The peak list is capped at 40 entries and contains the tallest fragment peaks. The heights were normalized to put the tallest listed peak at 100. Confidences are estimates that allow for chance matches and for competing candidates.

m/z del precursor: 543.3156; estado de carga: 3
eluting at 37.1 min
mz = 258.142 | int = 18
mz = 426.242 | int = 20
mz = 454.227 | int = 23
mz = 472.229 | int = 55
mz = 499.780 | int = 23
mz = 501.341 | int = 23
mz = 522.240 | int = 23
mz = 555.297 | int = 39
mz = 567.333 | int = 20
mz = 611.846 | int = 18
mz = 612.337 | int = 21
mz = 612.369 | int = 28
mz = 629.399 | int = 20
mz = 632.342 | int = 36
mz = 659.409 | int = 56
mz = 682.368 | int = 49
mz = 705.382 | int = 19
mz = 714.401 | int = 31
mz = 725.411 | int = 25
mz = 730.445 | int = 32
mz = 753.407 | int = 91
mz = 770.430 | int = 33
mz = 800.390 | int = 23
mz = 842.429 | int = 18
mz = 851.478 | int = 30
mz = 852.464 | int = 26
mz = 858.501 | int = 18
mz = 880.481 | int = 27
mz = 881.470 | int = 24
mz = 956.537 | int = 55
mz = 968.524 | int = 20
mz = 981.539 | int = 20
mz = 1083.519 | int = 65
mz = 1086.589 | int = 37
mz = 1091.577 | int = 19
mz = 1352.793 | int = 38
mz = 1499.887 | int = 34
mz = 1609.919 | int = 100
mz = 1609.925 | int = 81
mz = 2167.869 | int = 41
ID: QFGRPLAQTQLIQK
Reliability: 0.90
Modified residues: none
Formula: C73H122N22O20
Bonds covered: 6 of 13
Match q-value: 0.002
Measured neutral mass: 1626.925 Da
Order taken from the database: G3-A7, L11-K14
Interpreted peaks: 501.34 y4, 629.40 y5, 730.45 y6, 858.50 y7, 1352.79 y12, 1499.89 y13, 770.43 b7, 258.14 y2-NH3, 612.37 y5-NH3, 472.23 b4-NH3, 682.37 b6-NH3, 753.41 b7-NH3, 880.48 b8-H2O, 881.47 b8-NH3, 981.54 b9-H2O, 555.30 b10-H2O²⁺, 611.85 b11-H2O²⁺, 612.34 b11-NH3²⁺

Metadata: The sample material stems from Adineta vaga. Sample details: material: whole animal soluble protein extract. For digestion, trypsin was used. The spectra were recorded on timsTOF Pro.